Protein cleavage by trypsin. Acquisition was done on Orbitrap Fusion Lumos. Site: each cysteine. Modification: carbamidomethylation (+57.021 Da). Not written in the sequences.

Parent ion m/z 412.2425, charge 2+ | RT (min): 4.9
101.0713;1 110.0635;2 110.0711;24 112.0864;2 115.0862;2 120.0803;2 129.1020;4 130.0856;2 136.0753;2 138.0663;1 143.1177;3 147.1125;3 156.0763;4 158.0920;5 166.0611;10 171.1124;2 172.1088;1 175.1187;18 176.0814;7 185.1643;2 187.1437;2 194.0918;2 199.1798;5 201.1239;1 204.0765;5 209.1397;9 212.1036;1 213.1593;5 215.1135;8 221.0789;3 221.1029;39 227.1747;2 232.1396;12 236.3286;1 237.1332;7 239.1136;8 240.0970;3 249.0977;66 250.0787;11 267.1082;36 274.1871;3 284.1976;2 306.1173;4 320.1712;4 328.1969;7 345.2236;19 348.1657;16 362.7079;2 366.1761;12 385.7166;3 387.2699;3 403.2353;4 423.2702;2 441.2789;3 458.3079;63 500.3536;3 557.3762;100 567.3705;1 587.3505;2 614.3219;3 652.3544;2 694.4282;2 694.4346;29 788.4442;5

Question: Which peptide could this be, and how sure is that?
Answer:
- EHVLLGR | 99%

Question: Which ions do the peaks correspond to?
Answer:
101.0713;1[unassigned] 110.0635;2[unassigned] 110.0711;24[H immonium] 112.0864;2[R-NH3 immonium] 115.0862;2[unassigned] 120.0803;2[unassigned] 129.1020;4[unassigned] 130.0856;2[unassigned] 136.0753;2[unassigned] 138.0663;1[unassigned] 143.1177;3[internal LG-CO] 147.1125;3[unassigned] 156.0763;4[unassigned] 158.0920;5[y1-NH3] 166.0611;10[unassigned] 171.1124;2[internal LG] 172.1088;1[unassigned] 175.1187;18[y1] 176.0814;7[unassigned] 185.1643;2[internal VL-CO] 187.1437;2[unassigned] 194.0918;2[unassigned] 199.1798;5[internal LL-CO] 201.1239;1[unassigned] 204.0765;5[unassigned] 209.1397;9[internal HV-CO] 212.1036;1[unassigned] 213.1593;5[internal VL] 215.1135;8[y2-NH3] 221.0789;3[unassigned] 221.1029;39[unassigned] 227.1747;2[internal LL] 232.1396;12[y2] 236.3286;1[unassigned] 237.1332;7[internal HV] 239.1136;8[a2] 240.0970;3[unassigned] 249.0977;66[b2-H2O] 250.0787;11[unassigned] 267.1082;36[b2] 274.1871;3[unassigned] 284.1976;2[internal LLG] 306.1173;4[unassigned] 320.1712;4[unassigned] 328.1969;7[y3-NH3] 345.2236;19[y3] 348.1657;16[b3-H2O] 362.7079;2[unassigned] 366.1761;12[b3] 385.7166;3[unassigned] 387.2699;3[unassigned] 403.2353;4[prec-H2O^2] 423.2702;2[unassigned] 441.2789;3[y4-NH3] 458.3079;63[y4] 500.3536;3[unassigned] 557.3762;100[y5] 567.3705;1[unassigned] 587.3505;2[unassigned] 614.3219;3[unassigned] 652.3544;2[unassigned] 694.4282;2[unassigned] 694.4346;29[y6] 788.4442;5[unassigned]

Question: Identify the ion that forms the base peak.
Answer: m/z 557.3762 = y5; the last 5 residues (VLLGR), charge 1+.